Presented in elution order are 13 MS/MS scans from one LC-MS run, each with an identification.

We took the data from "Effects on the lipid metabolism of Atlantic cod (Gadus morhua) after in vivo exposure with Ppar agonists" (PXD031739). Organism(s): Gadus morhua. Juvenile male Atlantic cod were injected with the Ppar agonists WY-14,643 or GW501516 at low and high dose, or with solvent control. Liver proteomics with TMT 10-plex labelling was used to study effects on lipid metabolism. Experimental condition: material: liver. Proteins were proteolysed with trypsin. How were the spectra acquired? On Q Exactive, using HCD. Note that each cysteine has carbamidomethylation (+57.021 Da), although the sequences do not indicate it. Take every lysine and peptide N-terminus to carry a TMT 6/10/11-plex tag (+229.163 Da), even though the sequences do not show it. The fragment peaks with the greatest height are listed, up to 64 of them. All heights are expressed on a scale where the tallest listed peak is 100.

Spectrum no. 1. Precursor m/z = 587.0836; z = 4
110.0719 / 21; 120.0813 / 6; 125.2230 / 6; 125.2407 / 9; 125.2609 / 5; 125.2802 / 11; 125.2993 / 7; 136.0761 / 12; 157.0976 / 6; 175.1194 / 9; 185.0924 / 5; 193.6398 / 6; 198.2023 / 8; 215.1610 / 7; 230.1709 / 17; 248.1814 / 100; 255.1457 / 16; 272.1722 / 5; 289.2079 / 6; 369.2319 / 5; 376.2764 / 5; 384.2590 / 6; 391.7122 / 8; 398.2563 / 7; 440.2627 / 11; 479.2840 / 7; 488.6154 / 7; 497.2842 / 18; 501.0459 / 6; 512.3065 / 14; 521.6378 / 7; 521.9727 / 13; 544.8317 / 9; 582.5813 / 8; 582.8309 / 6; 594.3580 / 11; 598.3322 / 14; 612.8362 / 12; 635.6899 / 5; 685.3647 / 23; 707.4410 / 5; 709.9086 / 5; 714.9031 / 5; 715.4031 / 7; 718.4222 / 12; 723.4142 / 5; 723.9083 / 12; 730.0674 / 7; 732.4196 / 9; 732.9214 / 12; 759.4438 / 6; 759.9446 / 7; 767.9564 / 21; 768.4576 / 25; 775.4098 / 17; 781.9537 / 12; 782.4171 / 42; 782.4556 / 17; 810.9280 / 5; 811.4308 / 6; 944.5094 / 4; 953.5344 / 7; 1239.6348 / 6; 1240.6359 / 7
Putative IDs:
* RAPGLAPGRPSSSVPSTGPAPR as its M+1 isotope (confident, 99%)
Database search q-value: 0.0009
Labelled peaks:
175.1194,y1
272.1722,y2
440.2627,y4
497.2842,y5
598.3322,y6
685.3647,y7
782.4171,y8
391.7122,y8^2+
1239.6348,y13
775.4098,y16^2+
810.9280,y17^2+
944.5094,y20^2+
193.6398,b1^2+
398.2563,b6^2+
369.2319,b9^3+
732.4196,b13^2+
488.6154,b13^3+
781.9537,b14^2+
521.6378,b14^3+
635.6899,b18^3+
255.1457,y2-NH3
594.3580,b4-NH3
707.4410,b5-NH3
544.8317,b9-NH3^2+
723.4142,b13-H2O^2+
723.9083,b13-NH3^2+
582.5813,precursor-NH3^4+
230.1709,tag ion
521.9727,b14^3+ M+1
582.8309,precursor-NH3^4+ M+1
732.9214,b13^2+ M+1
782.4556,b14^2+ M+1
811.4308,y17^2+ M+1
1240.6359,y13 M+1

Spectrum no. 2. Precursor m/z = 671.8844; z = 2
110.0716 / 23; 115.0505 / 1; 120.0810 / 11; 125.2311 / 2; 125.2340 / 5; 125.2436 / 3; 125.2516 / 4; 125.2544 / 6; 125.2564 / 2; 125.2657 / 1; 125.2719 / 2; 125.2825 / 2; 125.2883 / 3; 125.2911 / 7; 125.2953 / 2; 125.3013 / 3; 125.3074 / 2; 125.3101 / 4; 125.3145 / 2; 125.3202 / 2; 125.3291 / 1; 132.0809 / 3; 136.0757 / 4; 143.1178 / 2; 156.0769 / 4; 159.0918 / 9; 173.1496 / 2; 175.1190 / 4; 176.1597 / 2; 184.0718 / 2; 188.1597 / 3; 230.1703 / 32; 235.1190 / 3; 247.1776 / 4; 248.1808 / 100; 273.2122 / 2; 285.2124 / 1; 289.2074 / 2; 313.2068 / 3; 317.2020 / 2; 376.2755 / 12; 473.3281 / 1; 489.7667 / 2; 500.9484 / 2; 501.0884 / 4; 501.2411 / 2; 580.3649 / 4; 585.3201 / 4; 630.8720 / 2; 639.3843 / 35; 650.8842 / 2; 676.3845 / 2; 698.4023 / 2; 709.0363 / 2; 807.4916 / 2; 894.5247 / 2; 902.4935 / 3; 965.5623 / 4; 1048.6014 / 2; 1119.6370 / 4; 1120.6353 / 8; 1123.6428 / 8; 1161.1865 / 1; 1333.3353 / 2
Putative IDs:
* M(ox)ASNLGFK as its M+1 isotope (fairly confident, 85%)
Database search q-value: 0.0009
Labelled peaks:
376.2755,y1
580.3649,y3
807.4916,y5
894.5247,y6
965.5623,y7
585.3201,b4-CH4SO
698.4023,b5-CH4SO
902.4935,b7-CH4SO
639.3843,precursor-CH4SO^2+
120.0810,imm. F
230.1703,tag ion

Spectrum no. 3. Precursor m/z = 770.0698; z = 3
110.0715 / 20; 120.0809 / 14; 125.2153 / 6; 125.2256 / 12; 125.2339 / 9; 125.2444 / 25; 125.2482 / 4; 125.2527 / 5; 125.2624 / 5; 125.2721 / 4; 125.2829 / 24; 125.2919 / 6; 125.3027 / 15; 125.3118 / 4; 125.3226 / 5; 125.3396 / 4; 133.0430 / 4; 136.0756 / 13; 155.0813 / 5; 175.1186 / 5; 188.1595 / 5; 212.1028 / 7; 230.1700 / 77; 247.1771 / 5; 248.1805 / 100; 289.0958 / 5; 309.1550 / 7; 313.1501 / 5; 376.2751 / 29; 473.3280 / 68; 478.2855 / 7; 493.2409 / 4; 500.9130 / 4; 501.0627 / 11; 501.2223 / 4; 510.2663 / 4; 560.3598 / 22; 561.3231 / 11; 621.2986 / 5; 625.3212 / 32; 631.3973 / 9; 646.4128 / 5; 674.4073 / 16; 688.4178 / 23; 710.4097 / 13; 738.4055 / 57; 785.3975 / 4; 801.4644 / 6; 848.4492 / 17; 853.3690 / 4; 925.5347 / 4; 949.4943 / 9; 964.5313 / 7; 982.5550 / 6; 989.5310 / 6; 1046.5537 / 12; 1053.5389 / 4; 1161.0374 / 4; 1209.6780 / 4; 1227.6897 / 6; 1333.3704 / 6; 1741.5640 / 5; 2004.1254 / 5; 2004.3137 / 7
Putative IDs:
* FTM(ox)LPPGGPSQTCGASPK as its M+1 isotope (confident, 99%)
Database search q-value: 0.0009
Labelled peaks:
376.2751,y1
473.3280,y2
560.3598,y3
631.3973,y4
688.4178,y5
848.4492,y6
949.4943,y7
785.3975,y14^2+
478.2855,b2
625.3212,b3
738.4055,b4
989.5310,b7
1046.5537,b8
561.3231,b3-CH4SO
674.4073,b4-CH4SO
925.5347,b7-CH4SO
982.5550,b8-CH4SO
710.4097,a4
212.1028,PGG internal
289.0958,CGA internal
309.1550,PPGG internal
313.1501,PSQ internal
493.2409,PPGGPS internal
120.0809,imm. F
133.0430,imm. C(cam)
230.1700,tag ion

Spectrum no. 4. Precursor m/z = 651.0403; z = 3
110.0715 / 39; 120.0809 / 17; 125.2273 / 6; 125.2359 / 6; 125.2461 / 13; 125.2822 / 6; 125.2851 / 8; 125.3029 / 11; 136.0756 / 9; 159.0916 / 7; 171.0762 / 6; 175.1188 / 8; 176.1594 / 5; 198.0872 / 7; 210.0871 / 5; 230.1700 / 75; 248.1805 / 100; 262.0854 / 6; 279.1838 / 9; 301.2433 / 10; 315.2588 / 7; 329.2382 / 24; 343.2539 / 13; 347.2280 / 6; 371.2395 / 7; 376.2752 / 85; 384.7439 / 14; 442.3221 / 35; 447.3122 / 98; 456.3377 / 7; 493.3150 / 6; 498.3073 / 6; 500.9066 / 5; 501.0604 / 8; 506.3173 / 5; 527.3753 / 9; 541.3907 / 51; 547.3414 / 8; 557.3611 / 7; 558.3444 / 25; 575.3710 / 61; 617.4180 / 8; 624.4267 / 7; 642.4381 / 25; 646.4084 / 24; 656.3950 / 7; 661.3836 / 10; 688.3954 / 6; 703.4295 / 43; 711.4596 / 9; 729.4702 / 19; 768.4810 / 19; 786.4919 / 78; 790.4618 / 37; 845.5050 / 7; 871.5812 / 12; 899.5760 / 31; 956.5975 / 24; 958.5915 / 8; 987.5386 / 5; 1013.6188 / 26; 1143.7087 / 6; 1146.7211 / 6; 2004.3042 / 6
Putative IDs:
* VLVTSGLGGM(ox)SGAQAK as its M+1 isotope (confident, 99%)
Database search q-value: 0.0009
Labelled peaks:
376.2752,y1
447.3122,y2
575.3710,y3
646.4084,y4
703.4295,y5
790.4618,y6
329.2382,b1
442.3221,b2
541.3907,b3
642.4381,b4
729.4702,b5
786.4919,b6
899.5760,b7
956.5975,b8
1013.6188,b9
557.3611,y3-H2O
558.3444,y3-NH3
987.5386,y9-CH4SO
624.4267,b4-H2O
711.4596,b5-H2O
768.4810,b6-H2O
301.2433,a1
871.5812,a7
262.0854,GGM(ox) internal
230.1700,tag ion

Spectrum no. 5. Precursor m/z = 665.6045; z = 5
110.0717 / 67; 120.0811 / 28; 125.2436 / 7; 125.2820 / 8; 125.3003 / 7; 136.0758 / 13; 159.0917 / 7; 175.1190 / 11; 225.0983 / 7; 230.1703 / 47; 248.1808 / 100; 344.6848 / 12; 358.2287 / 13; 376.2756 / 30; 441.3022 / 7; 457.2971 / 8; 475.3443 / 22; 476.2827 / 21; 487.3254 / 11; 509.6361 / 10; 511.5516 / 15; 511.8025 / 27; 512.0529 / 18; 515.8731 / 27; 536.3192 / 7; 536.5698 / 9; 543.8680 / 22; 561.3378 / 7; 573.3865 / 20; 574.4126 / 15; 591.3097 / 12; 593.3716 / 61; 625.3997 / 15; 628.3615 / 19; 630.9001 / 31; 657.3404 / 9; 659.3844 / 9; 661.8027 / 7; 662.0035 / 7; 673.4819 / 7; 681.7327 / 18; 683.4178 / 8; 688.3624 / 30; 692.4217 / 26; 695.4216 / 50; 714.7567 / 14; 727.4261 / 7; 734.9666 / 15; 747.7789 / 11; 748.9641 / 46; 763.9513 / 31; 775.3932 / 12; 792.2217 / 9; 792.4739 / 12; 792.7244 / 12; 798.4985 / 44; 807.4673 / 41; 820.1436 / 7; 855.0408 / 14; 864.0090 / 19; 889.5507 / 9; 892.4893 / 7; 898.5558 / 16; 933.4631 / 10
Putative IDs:
* QVGNVTKPTIVISHEDDKVVVK as its M+2 isotope (confident, 99%)
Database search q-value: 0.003
Labelled peaks:
376.2756,y1
475.3443,y2
574.4126,y3
673.4819,y4
515.8731,y5^2+
573.3865,y6^2+
630.9001,y7^2+
695.4216,y8^2+
763.9513,y9^2+
509.6361,y9^3+
807.4673,y10^2+
864.0090,y11^2+
358.2287,b1
457.2971,b2
628.3615,b4
727.4261,b5
593.3716,b7^2+
692.4217,b9^2+
748.9641,b10^2+
798.4985,b11^2+
855.0408,b12^2+
898.5558,b13^2+
683.4178,b9-H2O^2+
889.5507,b13-H2O^2+
661.8027,precursor-NH3^5+
225.0983,SH internal
110.0717,imm. H
230.1703,tag ion
662.0035,precursor-NH3^5+ M+1

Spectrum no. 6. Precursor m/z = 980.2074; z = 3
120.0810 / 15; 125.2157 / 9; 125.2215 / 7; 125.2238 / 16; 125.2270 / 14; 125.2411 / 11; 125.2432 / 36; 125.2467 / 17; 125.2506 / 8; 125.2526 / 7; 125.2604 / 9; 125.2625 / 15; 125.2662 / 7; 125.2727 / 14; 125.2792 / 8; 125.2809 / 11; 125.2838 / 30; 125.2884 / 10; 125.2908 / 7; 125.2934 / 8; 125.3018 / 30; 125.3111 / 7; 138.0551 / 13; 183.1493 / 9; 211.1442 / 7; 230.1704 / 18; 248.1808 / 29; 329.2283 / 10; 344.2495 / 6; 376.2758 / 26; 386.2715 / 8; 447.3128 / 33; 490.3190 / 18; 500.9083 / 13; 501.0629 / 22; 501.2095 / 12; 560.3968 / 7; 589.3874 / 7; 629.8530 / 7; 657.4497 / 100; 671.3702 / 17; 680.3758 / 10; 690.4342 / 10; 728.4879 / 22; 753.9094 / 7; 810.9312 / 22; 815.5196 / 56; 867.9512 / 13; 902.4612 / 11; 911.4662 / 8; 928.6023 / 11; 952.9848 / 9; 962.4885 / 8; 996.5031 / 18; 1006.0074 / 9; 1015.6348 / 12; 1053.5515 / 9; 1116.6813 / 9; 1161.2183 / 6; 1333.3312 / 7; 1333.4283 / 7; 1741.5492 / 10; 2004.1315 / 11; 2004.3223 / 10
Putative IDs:
* RPASSLNTTTTFNNSTSISAPLAK as its M+1 isotope (confident, 99%)
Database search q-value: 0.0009
Labelled peaks:
376.2758,y1
447.3128,y2
560.3968,y3
657.4497,y4
329.2283,y4^2+
728.4879,y5
815.5196,y6
928.6023,y7
1015.6348,y8
1116.6813,y9
386.2715,b1
629.8530,b10^2+
680.3758,b11^2+
753.9094,b12^2+
810.9312,b13^2+
867.9512,b14^2+
911.4662,b15^2+
671.3702,b11-H2O^2+
902.4612,b15-H2O^2+
952.9848,b16-H2O^2+
996.5031,b17-H2O^2+
183.1493,PL-CO internal
211.1442,PL internal
120.0810,imm. F
230.1704,tag ion

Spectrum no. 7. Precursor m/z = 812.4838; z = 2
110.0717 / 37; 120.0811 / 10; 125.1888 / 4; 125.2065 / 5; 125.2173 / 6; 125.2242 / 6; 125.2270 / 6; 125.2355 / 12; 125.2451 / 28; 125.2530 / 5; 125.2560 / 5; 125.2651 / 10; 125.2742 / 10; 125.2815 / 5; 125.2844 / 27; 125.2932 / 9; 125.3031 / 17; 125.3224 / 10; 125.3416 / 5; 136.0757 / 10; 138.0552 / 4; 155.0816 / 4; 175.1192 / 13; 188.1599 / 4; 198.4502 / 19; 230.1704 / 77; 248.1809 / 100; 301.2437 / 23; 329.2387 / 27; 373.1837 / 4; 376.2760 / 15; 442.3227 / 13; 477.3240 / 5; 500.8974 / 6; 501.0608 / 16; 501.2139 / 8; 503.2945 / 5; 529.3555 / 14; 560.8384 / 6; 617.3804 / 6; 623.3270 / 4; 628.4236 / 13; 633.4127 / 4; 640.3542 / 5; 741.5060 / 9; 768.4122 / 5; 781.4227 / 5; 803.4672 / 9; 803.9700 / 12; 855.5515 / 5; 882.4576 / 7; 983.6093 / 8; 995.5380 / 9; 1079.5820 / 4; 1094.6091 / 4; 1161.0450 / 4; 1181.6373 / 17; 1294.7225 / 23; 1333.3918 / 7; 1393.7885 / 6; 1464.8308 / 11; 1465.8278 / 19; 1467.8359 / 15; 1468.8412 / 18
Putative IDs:
* VLSVLNQHLNTR as its M+1 isotope (confident, 99%)
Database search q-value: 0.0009
Labelled peaks:
175.1192,y1
503.2945,y4
640.3542,y5
768.4122,y6
882.4576,y7
995.5380,y8
1094.6091,y9
1181.6373,y10
1294.7225,y11
329.2387,b1
442.3227,b2
529.3555,b3
628.4236,b4
741.5060,b5
855.5515,b6
983.6093,b7
560.8384,b8^2+
617.3804,b9^2+
373.1837,y3-NH3
623.3270,y5-NH3
301.2437,a1
803.4672,precursor-NH3^2+
110.0717,imm. H
230.1704,tag ion
803.9700,precursor-NH3^2+ M+1

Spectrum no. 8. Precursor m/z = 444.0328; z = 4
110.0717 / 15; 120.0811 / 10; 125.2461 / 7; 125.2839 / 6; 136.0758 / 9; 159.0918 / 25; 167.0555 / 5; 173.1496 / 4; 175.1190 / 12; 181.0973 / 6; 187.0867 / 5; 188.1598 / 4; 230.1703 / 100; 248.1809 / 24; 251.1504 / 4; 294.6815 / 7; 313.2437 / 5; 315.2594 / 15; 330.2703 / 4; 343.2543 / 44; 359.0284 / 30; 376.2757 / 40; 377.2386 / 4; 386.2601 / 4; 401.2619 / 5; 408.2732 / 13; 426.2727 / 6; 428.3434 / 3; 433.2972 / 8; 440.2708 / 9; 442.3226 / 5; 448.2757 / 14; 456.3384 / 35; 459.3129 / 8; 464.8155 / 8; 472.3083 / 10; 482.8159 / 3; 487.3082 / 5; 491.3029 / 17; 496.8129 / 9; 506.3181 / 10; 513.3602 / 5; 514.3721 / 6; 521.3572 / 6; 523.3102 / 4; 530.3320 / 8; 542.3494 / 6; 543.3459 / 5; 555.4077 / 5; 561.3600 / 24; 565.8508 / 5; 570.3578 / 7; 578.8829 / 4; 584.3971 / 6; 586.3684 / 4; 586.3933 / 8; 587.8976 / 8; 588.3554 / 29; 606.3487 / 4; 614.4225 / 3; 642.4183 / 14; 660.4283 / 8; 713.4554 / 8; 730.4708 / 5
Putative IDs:
* LLWANKPDK as its M+1 isotope (confident, 99%)
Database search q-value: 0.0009
Labelled peaks:
376.2757,y1
491.3029,y2
588.3554,y3
294.6815,y3^2+
530.3320,y5^2+
565.8508,y6^2+
343.2543,b1
456.3384,b2
642.4183,b3
713.4554,b4
315.2594,a1
428.3434,a2
614.4225,a3
543.3459,ANK internal
159.0918,imm. W
230.1703,tag ion

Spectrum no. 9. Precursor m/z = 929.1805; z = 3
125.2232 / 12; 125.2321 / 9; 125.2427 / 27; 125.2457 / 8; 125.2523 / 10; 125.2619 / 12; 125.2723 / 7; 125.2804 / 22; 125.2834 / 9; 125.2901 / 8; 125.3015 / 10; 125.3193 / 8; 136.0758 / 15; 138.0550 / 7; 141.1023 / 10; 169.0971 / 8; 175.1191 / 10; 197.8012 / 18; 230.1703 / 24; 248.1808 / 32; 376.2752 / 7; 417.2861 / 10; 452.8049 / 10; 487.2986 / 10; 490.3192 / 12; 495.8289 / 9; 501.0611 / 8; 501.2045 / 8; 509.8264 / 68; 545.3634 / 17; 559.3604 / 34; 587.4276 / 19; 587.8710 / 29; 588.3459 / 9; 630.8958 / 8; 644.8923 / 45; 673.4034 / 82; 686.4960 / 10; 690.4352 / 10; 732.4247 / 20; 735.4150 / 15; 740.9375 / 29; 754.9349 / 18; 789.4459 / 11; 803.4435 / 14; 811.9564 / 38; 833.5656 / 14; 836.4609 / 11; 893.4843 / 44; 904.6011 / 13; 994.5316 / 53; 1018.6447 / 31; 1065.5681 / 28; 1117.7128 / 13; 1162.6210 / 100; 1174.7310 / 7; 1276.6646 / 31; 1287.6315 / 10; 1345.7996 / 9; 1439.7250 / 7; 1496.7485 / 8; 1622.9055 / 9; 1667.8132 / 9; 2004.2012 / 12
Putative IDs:
* KVFANVGNGYNPATGTFTAQIR as its M+1 isotope (confident, 99%)
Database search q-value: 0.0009
Labelled peaks:
175.1191,y1
487.2986,y4
588.3459,y5
735.4150,y6
836.4609,y7
893.4843,y8
994.5316,y9
1065.5681,y10
1162.6210,y11
1276.6646,y12
1439.7250,y13
1496.7485,y14
1667.8132,y16
587.4276,b1
686.4960,b2
833.5656,b3
417.2861,b3^2+
904.6011,b4
452.8049,b4^2+
1018.6447,b5
509.8264,b5^2+
1117.7128,b6
559.3604,b6^2+
1174.7310,b7
587.8710,b7^2+
644.8923,b8^2+
1345.7996,b9
673.4034,b9^2+
754.9349,b10^2+
1622.9055,b11
811.9564,b11^2+
803.4435,b11-NH3^2+
141.1023,PA-CO internal
169.0971,PA internal
136.0758,imm. Y
230.1703,tag ion

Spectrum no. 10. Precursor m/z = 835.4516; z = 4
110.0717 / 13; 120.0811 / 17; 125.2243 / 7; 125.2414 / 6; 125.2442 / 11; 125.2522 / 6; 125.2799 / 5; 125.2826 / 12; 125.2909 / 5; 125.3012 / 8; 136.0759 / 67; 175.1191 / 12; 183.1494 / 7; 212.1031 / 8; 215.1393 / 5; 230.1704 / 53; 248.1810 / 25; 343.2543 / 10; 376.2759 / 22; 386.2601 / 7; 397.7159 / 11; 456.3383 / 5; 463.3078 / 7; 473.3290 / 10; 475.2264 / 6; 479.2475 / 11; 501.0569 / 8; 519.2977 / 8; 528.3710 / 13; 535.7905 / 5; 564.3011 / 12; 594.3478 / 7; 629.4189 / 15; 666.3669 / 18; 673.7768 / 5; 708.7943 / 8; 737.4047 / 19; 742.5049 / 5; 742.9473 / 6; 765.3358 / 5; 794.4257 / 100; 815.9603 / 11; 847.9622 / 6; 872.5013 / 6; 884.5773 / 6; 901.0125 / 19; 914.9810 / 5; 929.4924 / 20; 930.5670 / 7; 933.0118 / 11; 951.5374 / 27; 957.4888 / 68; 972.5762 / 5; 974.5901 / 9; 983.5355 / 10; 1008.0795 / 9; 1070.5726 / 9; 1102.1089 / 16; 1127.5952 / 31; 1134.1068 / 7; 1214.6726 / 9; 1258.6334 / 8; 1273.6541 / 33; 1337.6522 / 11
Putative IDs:
* STTFAGYIGMLTGIKPNVFTLTM(ox)NER as its M+2 isotope (confident, 98%)
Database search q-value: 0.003
Labelled peaks:
175.1191,y1
1337.6522,y11
847.9622,y12^2+
933.0118,y14^2+
983.5355,y15^2+
1134.1068,y18^2+
519.2977,b3
666.3669,b4
737.4047,b5
794.4257,b6
957.4888,b7
1070.5726,b8
1127.5952,b9
1258.6334,b10
1273.6541,y11-CH4SO
815.9603,y12-CH4SO^2+
901.0125,y14-CH4SO^2+
951.5374,y15-CH4SO^2+
1102.1089,y18-CH4SO^2+
929.4924,a7
212.1031,PN internal
215.1393,LT internal
528.3710,GIK internal
629.4189,TGIK internal
120.0811,imm. F
136.0759,imm. Y
230.1704,tag ion

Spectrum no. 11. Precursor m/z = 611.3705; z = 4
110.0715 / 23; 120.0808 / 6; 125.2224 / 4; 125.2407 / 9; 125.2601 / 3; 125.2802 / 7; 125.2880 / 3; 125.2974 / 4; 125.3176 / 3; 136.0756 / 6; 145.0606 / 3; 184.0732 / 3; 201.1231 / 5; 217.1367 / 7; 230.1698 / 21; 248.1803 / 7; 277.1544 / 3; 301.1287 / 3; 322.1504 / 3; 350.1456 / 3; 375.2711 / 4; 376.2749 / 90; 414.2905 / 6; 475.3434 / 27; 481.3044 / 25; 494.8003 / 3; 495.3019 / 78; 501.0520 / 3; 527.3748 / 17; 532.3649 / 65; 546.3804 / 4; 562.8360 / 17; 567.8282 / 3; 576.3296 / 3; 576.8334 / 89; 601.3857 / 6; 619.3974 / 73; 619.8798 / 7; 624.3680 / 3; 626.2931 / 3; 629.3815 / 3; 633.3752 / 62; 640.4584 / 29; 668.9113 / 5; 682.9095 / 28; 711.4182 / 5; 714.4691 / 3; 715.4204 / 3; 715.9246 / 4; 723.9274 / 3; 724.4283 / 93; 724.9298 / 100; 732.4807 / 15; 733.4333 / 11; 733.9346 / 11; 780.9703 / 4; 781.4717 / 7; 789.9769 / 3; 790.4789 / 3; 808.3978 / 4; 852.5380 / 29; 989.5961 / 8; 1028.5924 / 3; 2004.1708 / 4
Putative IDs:
* ALLLPDHYLVTIMLSGVK as its M+1 isotope (confident, 99%)
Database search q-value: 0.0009
Labelled peaks:
376.2749,y1
475.3434,y2
532.3649,y3
619.3974,y4
732.4807,y5
414.2905,b2
527.3748,b3
640.4584,b4
852.5380,b6
989.5961,b7
495.3019,b7^2+
576.8334,b8^2+
633.3752,b9^2+
682.9095,b10^2+
733.4333,b11^2+
789.9769,b12^2+
601.3857,y4-H2O
714.4691,y5-H2O
567.8282,b8-H2O^2+
624.3680,b9-H2O^2+
724.4283,b11-H2O^2+
780.9703,b12-H2O^2+
145.0606,SG internal
201.1231,VT internal
277.1544,YL internal
301.1287,HY internal
350.1456,PDH internal
626.2931,PDHYL internal
110.0715,imm. H
136.0756,imm. Y
230.1698,tag ion
724.9298,b11-H2O^2+ M+1
733.9346,b11^2+ M+1
781.4717,b12-H2O^2+ M+1
790.4789,b12^2+ M+1

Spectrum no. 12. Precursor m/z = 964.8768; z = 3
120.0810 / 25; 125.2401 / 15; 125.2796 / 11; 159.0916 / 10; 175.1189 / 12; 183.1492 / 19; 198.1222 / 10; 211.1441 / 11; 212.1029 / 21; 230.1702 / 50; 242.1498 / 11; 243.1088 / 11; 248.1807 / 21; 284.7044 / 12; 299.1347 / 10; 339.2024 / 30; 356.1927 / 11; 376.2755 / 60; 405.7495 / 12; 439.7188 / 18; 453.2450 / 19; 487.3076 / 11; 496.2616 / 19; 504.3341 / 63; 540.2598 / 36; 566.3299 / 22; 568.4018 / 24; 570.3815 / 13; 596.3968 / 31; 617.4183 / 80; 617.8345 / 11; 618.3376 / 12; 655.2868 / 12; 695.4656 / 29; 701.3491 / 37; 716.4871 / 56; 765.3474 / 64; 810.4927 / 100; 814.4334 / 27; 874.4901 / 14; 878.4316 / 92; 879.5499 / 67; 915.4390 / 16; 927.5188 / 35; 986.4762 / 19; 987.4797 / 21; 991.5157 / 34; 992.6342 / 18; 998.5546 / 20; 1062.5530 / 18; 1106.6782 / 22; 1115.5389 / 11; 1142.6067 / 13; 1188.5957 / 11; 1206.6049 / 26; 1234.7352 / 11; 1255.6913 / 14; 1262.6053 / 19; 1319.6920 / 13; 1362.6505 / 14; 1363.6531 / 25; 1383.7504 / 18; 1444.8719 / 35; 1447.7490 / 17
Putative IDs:
* M(ox)ICDIIASGIQPLQNLYVIQK as its M+1 isotope (confident, 99%)
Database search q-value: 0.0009
Labelled peaks:
376.2755,y1
504.3341,y2
617.4183,y3
716.4871,y4
879.5499,y5
992.6342,y6
1106.6782,y7
1234.7352,y8
1444.8719,y10
765.3474,b4
878.4316,b5
991.5157,b6
1062.5530,b7
1206.6049,b9
1319.6920,b10
1447.7490,b11
487.3076,y2-NH3
701.3491,b4-CH4SO
814.4334,b5-CH4SO
927.5188,b6-CH4SO
998.5546,b7-CH4SO
1142.6067,b9-CH4SO
1188.5957,b9-H2O
1255.6913,b10-CH4SO
1383.7504,b11-CH4SO
183.1492,PL-CO internal
211.1441,PL internal
242.1498,IQ internal
243.1088,QN internal
339.2024,IQP internal
356.1927,LQN internal
453.2450,PLQN internal
566.3299,PLQNL internal
230.1702,tag ion

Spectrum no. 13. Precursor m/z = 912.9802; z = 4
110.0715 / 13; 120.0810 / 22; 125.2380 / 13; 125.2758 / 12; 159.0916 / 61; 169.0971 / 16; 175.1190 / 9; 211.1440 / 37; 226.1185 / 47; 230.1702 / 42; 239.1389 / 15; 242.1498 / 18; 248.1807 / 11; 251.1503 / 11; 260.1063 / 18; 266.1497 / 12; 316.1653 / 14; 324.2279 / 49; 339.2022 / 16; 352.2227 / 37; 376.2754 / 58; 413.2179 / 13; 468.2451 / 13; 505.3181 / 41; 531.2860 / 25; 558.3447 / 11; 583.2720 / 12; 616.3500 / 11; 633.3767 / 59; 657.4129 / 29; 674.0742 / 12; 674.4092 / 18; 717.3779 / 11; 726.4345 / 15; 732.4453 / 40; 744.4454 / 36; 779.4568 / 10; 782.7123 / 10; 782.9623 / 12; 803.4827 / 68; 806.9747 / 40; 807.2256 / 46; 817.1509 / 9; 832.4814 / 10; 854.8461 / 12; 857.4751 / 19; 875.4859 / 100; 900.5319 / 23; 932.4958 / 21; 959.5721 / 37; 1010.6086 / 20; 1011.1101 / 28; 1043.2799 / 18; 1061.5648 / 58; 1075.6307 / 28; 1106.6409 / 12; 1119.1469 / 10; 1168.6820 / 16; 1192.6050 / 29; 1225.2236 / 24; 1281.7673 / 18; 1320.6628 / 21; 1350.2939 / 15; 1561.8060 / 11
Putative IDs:
* LNTVSMWMQLQIPQIEDGNNFGVAVQEK as its M+1 isotope (fairly confident, 90%)
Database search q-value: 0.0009
Labelled peaks:
376.2754,y1
505.3181,y2
633.3767,y3
732.4453,y4
803.4827,y5
959.5721,y7
1106.6409,y8
558.3447,b3
657.4129,b4
744.4454,b5
875.4859,b6
1061.5648,b7
1192.6050,b8
1320.6628,b9
1561.8060,b11
616.3500,y3-NH3
726.4345,b5-H2O
857.4751,b6-H2O
211.1440,IP internal
226.1185,PQ internal
242.1498,QL internal
260.1063,MQ internal
339.2022,QIP internal
468.2451,PQIE internal
583.2720,PQIED internal
120.0810,imm. F
159.0916,imm. W
230.1702,tag ion